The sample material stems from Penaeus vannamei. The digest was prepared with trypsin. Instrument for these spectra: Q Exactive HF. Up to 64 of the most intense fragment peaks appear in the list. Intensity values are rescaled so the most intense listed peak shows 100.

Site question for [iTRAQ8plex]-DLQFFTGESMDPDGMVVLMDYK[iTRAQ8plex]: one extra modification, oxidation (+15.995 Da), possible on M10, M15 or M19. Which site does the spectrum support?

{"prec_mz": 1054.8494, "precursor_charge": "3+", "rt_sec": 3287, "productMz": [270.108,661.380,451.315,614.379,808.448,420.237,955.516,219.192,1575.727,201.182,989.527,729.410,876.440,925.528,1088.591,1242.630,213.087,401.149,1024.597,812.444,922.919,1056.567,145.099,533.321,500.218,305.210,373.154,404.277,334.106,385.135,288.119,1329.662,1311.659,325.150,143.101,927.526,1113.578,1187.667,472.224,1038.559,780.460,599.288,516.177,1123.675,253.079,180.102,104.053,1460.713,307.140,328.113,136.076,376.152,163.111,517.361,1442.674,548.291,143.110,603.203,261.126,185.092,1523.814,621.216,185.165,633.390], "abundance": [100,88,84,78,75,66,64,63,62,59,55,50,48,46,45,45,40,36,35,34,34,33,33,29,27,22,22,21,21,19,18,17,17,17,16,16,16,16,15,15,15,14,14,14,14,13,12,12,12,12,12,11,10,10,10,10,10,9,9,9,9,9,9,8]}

Modified at M19: [iTRAQ8plex]-DLQFFTGESMDPDGMVVLM[Oxidation]DYK[iTRAQ8plex]. For y4 at 876.440, y5 at 989.527 and y6 at 1088.591, M19 gives a match and placement on M15 gives none. Looking at y4 at 876.440, y5 at 989.527 and b11 at 1575.727, the match is with M19, not with M10.

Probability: 0.99
Peak annotations:
internal PDG: 270.108
b3: 661.380
y1: 451.315
y2: 614.379
b4: 808.448
b1: 420.237
b5: 955.516
b11: 1575.727
y5: 989.527
y3: 729.410
y4: 876.440
y5-CH4SO: 925.528
y6: 1088.591
b8: 1242.630
internal DP: 213.087
internal PDGM: 401.149
y6-CH4SO: 1024.597
y4-CH4SO: 812.444
b6: 1056.567
b2: 533.321
internal PDGMV: 500.218
whole tag: 305.210
internal SMD: 334.106
internal DPDG: 385.135
internal TGE: 288.119
b9: 1329.662
b9-H2O: 1311.659
a5: 927.526
b7: 1113.578
y7: 1187.667
b6-H2O: 1038.559
internal PDGMVV: 599.288
Imm-M: 104.053
b10: 1460.713
internal DPD: 328.113
Imm-Y: 136.076
internal LM[Oxidation]D: 376.152
b10-H2O: 1442.674
internal LM[Oxidation]: 261.126
internal DP-CO: 185.092
a3: 633.390